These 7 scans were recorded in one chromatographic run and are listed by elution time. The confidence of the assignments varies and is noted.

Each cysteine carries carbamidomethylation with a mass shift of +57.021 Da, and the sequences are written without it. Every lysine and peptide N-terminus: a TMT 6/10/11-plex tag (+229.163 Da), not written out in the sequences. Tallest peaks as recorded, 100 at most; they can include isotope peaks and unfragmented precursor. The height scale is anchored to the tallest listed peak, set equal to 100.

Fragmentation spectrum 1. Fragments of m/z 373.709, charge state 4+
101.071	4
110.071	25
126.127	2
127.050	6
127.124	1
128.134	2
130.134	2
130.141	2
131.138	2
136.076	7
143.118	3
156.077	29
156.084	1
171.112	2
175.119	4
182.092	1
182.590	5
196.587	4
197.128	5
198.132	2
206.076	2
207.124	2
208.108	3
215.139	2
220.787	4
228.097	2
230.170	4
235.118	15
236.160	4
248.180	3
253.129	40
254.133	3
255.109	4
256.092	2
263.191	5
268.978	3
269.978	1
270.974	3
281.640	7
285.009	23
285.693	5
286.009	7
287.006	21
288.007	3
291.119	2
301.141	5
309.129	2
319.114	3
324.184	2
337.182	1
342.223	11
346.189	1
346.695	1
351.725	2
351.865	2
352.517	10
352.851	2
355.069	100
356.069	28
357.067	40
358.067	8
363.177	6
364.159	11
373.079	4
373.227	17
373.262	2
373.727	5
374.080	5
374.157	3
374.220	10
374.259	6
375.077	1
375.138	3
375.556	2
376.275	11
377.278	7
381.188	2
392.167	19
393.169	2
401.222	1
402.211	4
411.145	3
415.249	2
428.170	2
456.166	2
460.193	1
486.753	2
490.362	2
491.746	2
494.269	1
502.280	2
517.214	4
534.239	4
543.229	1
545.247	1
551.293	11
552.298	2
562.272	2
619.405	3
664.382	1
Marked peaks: -
Candidate sequences: unidentified

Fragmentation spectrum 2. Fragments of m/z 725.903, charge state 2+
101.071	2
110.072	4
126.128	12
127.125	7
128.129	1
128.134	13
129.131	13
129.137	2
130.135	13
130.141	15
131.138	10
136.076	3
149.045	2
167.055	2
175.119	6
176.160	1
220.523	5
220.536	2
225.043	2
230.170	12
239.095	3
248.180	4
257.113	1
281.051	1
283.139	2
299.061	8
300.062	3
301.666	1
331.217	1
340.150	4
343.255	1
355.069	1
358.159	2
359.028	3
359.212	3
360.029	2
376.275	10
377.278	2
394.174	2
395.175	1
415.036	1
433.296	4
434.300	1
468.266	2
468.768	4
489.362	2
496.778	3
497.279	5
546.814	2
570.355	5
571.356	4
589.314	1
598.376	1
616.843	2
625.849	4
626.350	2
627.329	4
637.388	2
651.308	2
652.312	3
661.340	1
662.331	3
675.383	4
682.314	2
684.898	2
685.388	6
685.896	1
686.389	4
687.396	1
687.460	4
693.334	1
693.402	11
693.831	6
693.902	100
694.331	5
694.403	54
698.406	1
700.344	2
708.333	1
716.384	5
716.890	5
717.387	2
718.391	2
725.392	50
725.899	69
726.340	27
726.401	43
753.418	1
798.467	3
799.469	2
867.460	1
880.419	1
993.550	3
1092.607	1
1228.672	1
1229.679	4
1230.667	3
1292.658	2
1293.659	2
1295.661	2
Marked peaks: 376.275 is y1, 489.362 is y2, 687.460 is y4, 1092.607 is y8, 359.212 is b1, 700.344 is b5-CH4SO, 331.217 is a1, 693.902 is p-CH4SO(2+), 716.890 is p-H2O(2+), 725.899 is p(2+), 230.170 is whole tag, 126.128 is reporter, 127.125 is reporter, 128.129 is reporter, 128.134 is reporter, 129.131 is reporter, 129.137 is reporter, 130.135 is reporter, 130.141 is reporter, 131.138 is reporter, 377.278 is y1 13C, 694.403 is p-CH4SO(2+) 13C, 717.387 is p-H2O(2+) 13C, 726.401 is p(2+) 13C
Candidate sequences:
#1 EGSNM[Oxidation]PTLK (50%)
#2 anything else (50%)

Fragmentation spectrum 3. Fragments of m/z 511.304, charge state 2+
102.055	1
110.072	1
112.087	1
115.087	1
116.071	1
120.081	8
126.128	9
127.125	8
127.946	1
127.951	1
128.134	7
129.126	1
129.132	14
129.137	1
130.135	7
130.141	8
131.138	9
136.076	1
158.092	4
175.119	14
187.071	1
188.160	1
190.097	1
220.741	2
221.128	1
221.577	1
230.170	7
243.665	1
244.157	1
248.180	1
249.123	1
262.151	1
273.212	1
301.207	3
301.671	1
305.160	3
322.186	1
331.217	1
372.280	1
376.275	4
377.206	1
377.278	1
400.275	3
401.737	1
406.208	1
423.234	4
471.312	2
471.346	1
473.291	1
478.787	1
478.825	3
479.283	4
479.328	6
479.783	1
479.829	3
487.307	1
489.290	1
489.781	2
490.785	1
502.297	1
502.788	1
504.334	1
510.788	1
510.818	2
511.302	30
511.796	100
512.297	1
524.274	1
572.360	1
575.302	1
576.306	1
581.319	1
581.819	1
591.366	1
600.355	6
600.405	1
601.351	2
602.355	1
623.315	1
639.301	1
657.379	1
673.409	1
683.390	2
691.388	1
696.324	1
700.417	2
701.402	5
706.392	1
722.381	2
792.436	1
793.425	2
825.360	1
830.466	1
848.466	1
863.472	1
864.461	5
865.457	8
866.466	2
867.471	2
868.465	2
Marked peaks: 175.119 is y1, 322.186 is y2, 691.388 is y6, 331.217 is b1, 473.291 is b3, 700.417 is b5, 158.092 is y1-NH3, 305.160 is y2-NH3, 683.390 is b5-NH3, 830.466 is b6-NH3, 502.297 is p-H2O(2+), 502.788 is p-NH3(2+), 511.302 is p(2+), 112.087 is immonium R-NH3, 120.081 is immonium F, 230.170 is whole tag, 126.128 is reporter, 127.125 is reporter, 128.134 is reporter, 129.126 is reporter, 129.132 is reporter, 129.137 is reporter, 130.135 is reporter, 130.141 is reporter, 131.138 is reporter
Candidate sequences:
#1 TAAQVFR (25%)
#2 anything else (75%)
Further peaks fit a co-eluting peptide: M[Oxidation]FDGEDSQK, 3+, precursor 510.92. Ions: 376.275 is y1, 504.334 is y2, 524.274 is b2, 591.366 is y3, 639.301 is b3, 696.324 is b4, 706.392 is y4, 825.360 is b5

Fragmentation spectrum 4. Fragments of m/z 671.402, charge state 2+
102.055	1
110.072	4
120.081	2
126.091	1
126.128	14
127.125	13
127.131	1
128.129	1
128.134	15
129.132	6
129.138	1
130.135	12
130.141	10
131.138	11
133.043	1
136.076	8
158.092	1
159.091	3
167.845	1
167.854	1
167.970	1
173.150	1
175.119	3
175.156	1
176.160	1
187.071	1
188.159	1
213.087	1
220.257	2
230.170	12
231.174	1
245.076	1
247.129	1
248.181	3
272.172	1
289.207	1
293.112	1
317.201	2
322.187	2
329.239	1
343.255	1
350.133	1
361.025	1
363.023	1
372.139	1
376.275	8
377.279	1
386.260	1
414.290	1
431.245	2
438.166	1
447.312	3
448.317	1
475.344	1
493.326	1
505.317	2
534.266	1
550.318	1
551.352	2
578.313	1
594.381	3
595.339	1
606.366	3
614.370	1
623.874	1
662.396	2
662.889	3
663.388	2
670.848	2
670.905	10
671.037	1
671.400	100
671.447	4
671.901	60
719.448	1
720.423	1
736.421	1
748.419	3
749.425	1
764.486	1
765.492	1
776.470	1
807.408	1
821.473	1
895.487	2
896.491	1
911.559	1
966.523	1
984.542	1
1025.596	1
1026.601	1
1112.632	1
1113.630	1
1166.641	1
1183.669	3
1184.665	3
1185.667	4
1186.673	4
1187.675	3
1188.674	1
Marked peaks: -
Candidate sequences: unassigned

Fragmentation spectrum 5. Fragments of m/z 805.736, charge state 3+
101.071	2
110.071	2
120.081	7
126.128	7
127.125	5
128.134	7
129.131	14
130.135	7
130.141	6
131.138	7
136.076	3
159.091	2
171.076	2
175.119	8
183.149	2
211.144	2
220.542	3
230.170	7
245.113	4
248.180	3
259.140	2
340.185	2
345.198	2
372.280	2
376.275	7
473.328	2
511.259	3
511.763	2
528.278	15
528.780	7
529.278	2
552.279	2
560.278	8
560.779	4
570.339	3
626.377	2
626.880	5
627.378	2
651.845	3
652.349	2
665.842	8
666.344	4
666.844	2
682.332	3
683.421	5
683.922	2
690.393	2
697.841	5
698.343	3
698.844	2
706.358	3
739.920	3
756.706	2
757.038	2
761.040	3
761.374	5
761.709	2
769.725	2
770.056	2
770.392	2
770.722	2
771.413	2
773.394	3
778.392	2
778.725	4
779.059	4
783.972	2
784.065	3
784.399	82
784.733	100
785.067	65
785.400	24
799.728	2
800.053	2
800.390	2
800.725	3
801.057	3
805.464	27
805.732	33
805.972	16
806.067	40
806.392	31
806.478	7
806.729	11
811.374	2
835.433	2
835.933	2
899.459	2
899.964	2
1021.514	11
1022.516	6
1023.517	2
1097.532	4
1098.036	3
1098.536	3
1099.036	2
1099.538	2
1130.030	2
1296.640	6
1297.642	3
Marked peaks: 175.119 is y1, 682.332 is y5, 811.374 is y6, 1021.514 is y8, 511.259 is y8(2+), 1296.640 is y10, 560.278 is b7(2+), 697.841 is b9(2+), 259.140 is y2-NH3, 784.399 is p-CH4SO(3+), 799.728 is p-H2O(3+), 805.732 is p(3+), 340.185 is internal PLE, 101.071 is immonium Q, 120.081 is immonium F, 230.170 is whole tag, 126.128 is reporter, 127.125 is reporter, 128.134 is reporter, 129.131 is reporter, 130.135 is reporter, 130.141 is reporter, 131.138 is reporter, 511.763 is y8(2+) 13C, 560.779 is b7(2+) 13C, 698.343 is b9(2+) 13C, 698.844 is b9(2+) 13C2, 784.733 is p-CH4SO(3+) 13C, 785.067 is p-CH4SO(3+) 13C2, 785.400 is p-CH4SO(3+) 13C3, 806.067 is p(3+) 13C, 1022.516 is y8 13C, 1023.517 is y8 13C2, 1297.642 is y10 13C
Candidate sequences:
#1 M[Oxidation]LRPTCDFQPLEQFMTR (99%)
Explained intensity: 64%
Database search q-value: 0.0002

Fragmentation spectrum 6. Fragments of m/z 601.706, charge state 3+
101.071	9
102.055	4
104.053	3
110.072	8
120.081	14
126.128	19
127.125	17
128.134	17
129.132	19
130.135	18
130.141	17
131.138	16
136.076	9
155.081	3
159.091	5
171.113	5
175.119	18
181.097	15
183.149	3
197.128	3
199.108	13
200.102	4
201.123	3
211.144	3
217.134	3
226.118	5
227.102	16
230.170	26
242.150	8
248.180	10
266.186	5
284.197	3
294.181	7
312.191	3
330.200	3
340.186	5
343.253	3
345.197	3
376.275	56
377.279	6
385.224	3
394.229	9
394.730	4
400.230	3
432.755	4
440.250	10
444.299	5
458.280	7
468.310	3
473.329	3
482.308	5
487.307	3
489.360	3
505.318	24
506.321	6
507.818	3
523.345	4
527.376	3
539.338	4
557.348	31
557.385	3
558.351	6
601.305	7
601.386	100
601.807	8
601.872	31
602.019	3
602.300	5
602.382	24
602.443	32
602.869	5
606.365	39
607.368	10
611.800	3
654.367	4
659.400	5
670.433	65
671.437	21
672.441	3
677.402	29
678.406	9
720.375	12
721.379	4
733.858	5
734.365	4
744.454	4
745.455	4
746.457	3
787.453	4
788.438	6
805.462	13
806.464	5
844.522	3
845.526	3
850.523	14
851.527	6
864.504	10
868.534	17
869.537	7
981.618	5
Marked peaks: -
Candidate sequences: not identified

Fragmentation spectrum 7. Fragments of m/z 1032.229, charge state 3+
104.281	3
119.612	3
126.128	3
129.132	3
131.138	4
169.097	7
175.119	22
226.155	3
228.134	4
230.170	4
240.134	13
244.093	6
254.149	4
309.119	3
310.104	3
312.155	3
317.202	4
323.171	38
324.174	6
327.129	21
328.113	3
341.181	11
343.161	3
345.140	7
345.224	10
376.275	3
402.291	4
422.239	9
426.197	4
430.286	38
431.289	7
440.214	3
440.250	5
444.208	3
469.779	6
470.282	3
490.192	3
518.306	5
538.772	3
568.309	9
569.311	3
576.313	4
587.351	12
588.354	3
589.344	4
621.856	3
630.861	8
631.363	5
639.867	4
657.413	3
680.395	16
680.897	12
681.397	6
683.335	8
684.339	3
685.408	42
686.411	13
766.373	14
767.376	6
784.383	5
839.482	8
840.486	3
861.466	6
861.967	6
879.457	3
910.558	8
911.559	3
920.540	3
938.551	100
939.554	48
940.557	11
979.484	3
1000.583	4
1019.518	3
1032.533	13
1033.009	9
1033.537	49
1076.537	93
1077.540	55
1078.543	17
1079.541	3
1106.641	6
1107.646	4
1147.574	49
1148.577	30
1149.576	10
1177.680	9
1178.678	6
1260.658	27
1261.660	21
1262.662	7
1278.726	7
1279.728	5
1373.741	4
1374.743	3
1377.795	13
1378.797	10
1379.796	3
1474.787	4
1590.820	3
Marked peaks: -
Candidate sequences: no reliable match

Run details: Source species: Oceanidesulfovibrio marinus. Conditions of this sample: run type: fraction series; strain: CS1; material: cells. The sample was digested using trypsin. Measured on Q Exactive Plus (HCD).